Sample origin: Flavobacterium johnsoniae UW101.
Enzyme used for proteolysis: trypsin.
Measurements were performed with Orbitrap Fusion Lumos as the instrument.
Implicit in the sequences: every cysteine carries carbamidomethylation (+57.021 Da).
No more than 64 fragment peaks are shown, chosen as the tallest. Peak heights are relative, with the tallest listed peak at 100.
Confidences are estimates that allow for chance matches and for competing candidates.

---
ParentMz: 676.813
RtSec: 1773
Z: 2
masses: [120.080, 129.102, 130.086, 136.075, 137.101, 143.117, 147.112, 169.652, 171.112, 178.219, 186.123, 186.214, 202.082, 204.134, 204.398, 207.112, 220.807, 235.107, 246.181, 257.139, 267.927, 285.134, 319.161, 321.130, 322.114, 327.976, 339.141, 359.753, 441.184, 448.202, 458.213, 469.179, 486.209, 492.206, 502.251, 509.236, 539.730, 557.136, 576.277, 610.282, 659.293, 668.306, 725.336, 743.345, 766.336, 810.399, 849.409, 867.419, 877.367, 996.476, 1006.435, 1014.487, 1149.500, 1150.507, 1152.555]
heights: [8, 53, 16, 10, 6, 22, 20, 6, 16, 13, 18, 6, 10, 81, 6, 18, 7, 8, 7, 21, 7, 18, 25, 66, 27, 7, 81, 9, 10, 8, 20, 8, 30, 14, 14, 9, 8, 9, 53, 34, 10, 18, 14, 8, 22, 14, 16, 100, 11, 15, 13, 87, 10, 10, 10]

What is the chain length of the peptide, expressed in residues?
It has 12 residues.

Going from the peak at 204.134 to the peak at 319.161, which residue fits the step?
The gap comes to 115.027. The residue that fits is aspartate (D), residue mass 115.027.

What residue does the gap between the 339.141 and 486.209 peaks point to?
Taking the difference yields 147.068, in agreement with phenylalanine (F), residue mass 147.068.

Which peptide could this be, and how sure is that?
1. SNHFGSLTW[+3.9949]DGK (confidence 90%)

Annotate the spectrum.
y(1) = 147.112; y(2) = 204.134; y(3) = 319.161; y(4) = 509.236; y(5) = 610.282; y(7) = 810.399; y(8) = 867.419; y(9) = 1014.487; y(10)++ = 576.277; b(2) = 202.082; b(3) = 339.141; b(4) = 486.209; b(7) = 743.345; b(10) = 1149.500; y(1)-H2O = 129.102; y(1)-NH3 = 130.086; y(2)-H2O = 186.123; y(4)-NH3 = 492.206; y(8)-H2O = 849.409; y(9)-H2O = 996.476; b(3)-H2O = 321.130; b(3)-NH3 = 322.114; b(4)-NH3 = 469.179; b(7)-H2O = 725.336; a(4) = 458.213; precursor-NH3++ = 668.306; int. HF-CO = 257.139; int. HF = 285.134; imm. F = 120.080; b(10) isotope = 1150.507

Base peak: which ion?
Ion y(8) is the peak at m/z 867.419: the last 8 residues (GSLTWDGK), charge 1+.

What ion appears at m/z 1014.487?
Peak m/z 1014.487 -> y(9): the last 9 residues (FGSLTWDGK), charge 1+.

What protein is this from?
Cell shape-determining protein MreC (Fjoh_1457, A5FJX7), residues 174 to 185.

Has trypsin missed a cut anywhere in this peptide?
Zero missed sites.